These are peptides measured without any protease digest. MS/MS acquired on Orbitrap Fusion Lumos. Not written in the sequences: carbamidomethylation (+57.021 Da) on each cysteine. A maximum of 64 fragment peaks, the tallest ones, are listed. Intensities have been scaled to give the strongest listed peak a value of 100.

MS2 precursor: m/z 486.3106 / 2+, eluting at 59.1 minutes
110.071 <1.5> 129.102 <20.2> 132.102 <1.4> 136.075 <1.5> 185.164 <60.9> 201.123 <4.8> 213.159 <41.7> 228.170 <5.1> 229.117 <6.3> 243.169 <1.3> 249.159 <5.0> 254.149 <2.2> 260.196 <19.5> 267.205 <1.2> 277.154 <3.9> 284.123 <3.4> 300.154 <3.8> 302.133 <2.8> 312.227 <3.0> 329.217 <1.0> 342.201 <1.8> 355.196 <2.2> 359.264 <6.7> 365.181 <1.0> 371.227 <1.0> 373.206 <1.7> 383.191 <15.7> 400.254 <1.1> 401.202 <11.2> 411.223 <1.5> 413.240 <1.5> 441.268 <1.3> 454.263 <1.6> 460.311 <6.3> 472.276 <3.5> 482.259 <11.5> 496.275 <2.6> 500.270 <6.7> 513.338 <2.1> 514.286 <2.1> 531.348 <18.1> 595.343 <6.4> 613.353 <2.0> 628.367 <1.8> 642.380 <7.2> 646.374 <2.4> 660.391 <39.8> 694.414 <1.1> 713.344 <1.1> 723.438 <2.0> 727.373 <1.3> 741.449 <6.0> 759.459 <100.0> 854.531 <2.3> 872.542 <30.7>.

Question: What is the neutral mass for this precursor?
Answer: The m/z less the proton mass (1.00728), all multiplied by 2, is 970.607 Da.

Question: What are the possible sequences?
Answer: VLVEATVKL (confidence 99%)

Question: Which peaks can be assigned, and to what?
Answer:
m/z 132.102: y1
m/z 260.196: y2
m/z 359.264: y3
m/z 460.311: y4
m/z 531.348: y5
m/z 660.391: y6
m/z 759.459: y7
m/z 872.542: y8
m/z 213.159: b2
m/z 312.227: b3
m/z 441.268: b4
m/z 613.353: b6
m/z 243.169: y2-17
m/z 513.338: y5-18
m/z 642.380: y6-18
m/z 741.449: y7-18
m/z 371.227: y7-18^2
m/z 854.531: y8-18
m/z 595.343: b6-18
m/z 694.414: b7-18
m/z 185.164: a2
m/z 201.123: int. TV
m/z 228.170: int. VK
m/z 229.117: int. VE
m/z 284.123: int. EAT-18
m/z 300.154: int. VEA
m/z 302.133: int. EAT
m/z 329.217: int. TVK
m/z 342.201: int. LVE
m/z 400.254: int. ATVK
m/z 401.202: int. VEAT
m/z 413.240: int. LVEA

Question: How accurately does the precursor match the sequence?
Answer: A theoretical m/z of 486.3104 puts the error at +0.4 ppm.

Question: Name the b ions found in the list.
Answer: b2, b3, b4 and b6.